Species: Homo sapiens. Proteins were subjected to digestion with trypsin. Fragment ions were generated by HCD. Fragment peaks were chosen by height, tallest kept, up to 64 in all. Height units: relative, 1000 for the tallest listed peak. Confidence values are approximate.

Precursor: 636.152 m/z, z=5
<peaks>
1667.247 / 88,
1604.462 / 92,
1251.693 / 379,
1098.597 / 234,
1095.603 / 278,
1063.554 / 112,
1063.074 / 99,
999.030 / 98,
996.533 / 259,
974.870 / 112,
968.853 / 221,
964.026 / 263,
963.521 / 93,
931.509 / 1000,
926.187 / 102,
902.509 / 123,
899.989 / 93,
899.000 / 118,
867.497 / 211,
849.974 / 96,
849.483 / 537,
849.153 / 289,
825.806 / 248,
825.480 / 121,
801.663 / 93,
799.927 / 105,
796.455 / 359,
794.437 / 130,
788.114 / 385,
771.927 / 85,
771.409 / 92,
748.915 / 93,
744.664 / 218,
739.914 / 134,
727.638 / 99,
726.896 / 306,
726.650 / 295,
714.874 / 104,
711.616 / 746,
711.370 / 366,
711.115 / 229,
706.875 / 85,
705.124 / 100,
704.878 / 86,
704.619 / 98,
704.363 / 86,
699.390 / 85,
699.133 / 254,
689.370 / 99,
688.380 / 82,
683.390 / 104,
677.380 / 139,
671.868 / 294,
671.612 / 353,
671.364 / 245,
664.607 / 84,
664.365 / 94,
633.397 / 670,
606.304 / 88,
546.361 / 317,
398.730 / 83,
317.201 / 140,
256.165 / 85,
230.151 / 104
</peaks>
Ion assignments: 546.36 y(5), 633.40 y(6), 317.20 y(6)++, 796.46 y(7), 398.73 y(7)++, 867.50 y(8), 996.53 y(9), 1095.60 y(10), 1251.69 y(12), 825.48 y(22)+++, 849.15 y(23)+++, 902.51 y(24)+++, 931.51 y(25)+++, 256.17 b(3), 849.48 y(8)-H2O
Interpretation: LAAQSC(cam)ALSLVRQLYHLGVVEAYSGLTKK selected as M+1
Probability: 75%
Alternative assignments: LAAQSC(cam)ALSLVRQ(deam)LYHLGVVEAYSGLTKK (confidence 5%); LAAQ(deam)SC(cam)ALSLVRQLYHLGVVEAYSGLTKK (confidence 5%)
Protein: ATP-dependent RNA helicase A (DHX9, Q08211)
Measured neutral mass: 3175.724 Da (M+1 peak)